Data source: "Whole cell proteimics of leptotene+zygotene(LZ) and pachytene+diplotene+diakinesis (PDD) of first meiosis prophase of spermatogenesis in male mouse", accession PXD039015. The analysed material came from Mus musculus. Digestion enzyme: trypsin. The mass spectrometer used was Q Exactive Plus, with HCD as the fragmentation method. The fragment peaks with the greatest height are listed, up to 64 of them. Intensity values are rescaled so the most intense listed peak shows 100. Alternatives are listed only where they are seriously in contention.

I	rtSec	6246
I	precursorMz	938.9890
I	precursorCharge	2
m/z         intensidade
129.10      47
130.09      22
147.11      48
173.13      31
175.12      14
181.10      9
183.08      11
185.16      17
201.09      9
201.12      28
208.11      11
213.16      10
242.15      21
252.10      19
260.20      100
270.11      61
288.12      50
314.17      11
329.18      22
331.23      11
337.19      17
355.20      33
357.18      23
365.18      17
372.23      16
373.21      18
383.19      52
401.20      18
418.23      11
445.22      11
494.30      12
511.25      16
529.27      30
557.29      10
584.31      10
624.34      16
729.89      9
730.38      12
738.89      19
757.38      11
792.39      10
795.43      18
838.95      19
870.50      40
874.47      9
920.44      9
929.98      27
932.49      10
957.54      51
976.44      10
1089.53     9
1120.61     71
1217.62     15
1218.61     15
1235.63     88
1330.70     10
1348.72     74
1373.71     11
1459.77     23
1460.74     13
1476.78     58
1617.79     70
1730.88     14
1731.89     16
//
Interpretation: EASIQIDYSPLREDLK, 99%
Elemental formula: C82H133N21O29 | Calculated mass: 1875.9578 Da | Error: +3.0 ppm | Matched intensity: 82% | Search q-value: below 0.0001 | Protein: Structural maintenance of chromosomes protein 1B (Smc1b, Q920F6) | Protein's organism: Mus musculus | Stretches of unproven order: P10-L11, E13-D14
Peaks accounted for:
129.10,y1-H2O
130.09,y1-NH3
147.11,y1
173.13,int SI-CO
183.08,b2-H2O
201.09,b2
201.12,int SI
242.15,int IQ
260.20,y2
270.11,b3-H2O
288.12,b3
329.18,int SIQ
357.18,int QID
373.21,a4
383.19,b4-H2O
401.20,b4
511.25,b5-H2O
529.27,b5
624.34,b6-H2O
729.89,y12-H2O^2+
730.38,y12-NH3^2+
738.89,y12^2+
757.38,b7
795.43,y13^2+
838.95,y14^2+
870.50,y7
874.47,y15^2+
920.44,b8
929.98,precursor-H2O^2+
957.54,y8
1120.61,y9
1217.62,b11
1218.61,y10-NH3
1235.63,y10
1330.70,y11-H2O
1348.72,y11
1373.71,b12
1459.77,y12-NH3
1476.78,y12
1617.79,b14
1730.88,b15
1731.89,b15 M+1